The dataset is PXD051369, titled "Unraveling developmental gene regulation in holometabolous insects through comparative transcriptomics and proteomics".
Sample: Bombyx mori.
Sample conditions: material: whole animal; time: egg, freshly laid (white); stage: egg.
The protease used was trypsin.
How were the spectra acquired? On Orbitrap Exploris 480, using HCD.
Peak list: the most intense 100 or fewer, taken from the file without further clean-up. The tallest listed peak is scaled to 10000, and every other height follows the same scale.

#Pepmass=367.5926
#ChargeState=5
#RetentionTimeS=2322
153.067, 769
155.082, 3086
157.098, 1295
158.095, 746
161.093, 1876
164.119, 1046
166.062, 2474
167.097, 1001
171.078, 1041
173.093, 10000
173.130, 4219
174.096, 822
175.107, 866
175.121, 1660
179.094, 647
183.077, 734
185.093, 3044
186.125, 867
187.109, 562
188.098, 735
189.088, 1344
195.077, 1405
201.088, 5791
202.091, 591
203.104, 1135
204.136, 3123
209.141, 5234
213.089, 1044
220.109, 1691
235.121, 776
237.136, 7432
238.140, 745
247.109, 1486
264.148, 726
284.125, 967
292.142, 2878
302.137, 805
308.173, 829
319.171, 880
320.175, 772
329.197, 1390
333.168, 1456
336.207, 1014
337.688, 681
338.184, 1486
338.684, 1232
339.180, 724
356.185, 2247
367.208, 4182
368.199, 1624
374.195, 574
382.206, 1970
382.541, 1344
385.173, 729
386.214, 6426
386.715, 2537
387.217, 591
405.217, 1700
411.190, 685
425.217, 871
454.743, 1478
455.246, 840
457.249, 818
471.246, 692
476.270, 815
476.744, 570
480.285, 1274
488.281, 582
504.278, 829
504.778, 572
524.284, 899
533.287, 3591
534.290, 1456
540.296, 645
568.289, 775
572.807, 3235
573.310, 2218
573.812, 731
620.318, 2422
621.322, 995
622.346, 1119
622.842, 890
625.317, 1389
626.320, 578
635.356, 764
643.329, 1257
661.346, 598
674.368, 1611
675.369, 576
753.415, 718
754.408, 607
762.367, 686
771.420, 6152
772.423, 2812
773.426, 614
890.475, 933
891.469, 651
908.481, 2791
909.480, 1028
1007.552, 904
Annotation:
m/z 173.093: a2
m/z 174.096: a2 13C
m/z 183.077: b2-18
m/z 186.125: y2-18
m/z 187.109: y2-17
m/z 201.088: b2
m/z 202.091: b2 13C
m/z 204.136: y2
m/z 284.125: b3-18
m/z 302.137: b3
m/z 320.175: internal TVH-18
m/z 336.207: internal VHV
m/z 337.688: y5(2+)
m/z 338.184: internal TVH
m/z 374.195: internal HVH
m/z 382.206: y9(3+)
m/z 382.541: y9(3+) 13C
m/z 385.173: b4-18
m/z 386.214: y6(2+)
m/z 386.715: y6(2+) 13C
m/z 387.217: y6(2+) 13C2
m/z 425.217: internal STVH
m/z 454.743: y7(2+)
m/z 455.246: y7(2+) 13C
m/z 480.285: y4
m/z 504.278: y8(2+)
m/z 504.778: y8(2+) 13C
m/z 568.289: internal PH(+57.02)LY
m/z 572.807: y9(2+)
m/z 573.310: y9(2+) 13C
m/z 573.812: y9(2+) 13C2
m/z 622.346: y10(2+)
m/z 625.317: internal PH(+57.02)LYG
m/z 626.320: internal PH(+57.02)LYG 13C
m/z 674.368: y5
m/z 675.369: y5 13C
m/z 771.420: y6
m/z 772.423: y6 13C
m/z 773.426: y6 13C2
m/z 908.481: y7
m/z 909.480: y7 13C
m/z 1007.552: y8
Best candidate: AETTSTVHVHPH(+57.02)LYGK
Match probability: 0.90
Theoretical neutral mass: 1832.9169 Da | Precursor mass error: +5.3 ppm | Matched intensity: 46% | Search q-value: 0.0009 | Observed mass: 1832.927 Da